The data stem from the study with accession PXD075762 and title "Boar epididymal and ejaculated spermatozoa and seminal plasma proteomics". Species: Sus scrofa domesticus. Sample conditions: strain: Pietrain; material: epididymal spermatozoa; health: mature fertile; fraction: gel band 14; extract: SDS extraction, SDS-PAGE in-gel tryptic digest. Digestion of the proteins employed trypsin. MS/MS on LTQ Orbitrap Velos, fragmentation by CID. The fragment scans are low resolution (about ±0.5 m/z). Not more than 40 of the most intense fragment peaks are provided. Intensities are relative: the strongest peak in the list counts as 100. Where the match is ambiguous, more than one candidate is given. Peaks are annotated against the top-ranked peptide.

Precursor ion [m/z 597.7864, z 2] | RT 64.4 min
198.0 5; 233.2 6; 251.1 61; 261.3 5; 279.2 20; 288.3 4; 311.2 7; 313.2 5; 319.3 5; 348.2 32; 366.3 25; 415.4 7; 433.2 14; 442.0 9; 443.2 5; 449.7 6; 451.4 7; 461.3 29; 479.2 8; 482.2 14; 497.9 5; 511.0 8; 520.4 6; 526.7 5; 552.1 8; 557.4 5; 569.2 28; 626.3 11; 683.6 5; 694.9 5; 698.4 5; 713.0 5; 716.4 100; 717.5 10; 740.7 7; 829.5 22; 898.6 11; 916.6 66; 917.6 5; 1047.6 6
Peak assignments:
319.3: y3+
482.2: y4+
569.2: y5+
716.4: y6+
829.5: y7+
415.4: y7++
916.6: y8+
279.2: b2+
366.3: b3+
479.2: b4+
626.3: b5+
698.4: y6-H2O+
898.6: y8-H2O+
261.3: b2-H2O+
348.2: b3-H2O+
461.3: b4-H2O+
251.1: a2+
451.4: a4+
717.5: y6+ isotope
917.6: y8+ isotope
Best hit: DYSLFSYATK
Confidence: 0.99
Modifications: none; Elemental formula: C56H79N11O18; Calculated monoisotopic mass: 1193.5605 Da; Intensity explained: 79%; Cleavages seen: 6 of 9; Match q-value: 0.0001; Order not shown by the fragments: D1-Y2, A8-K10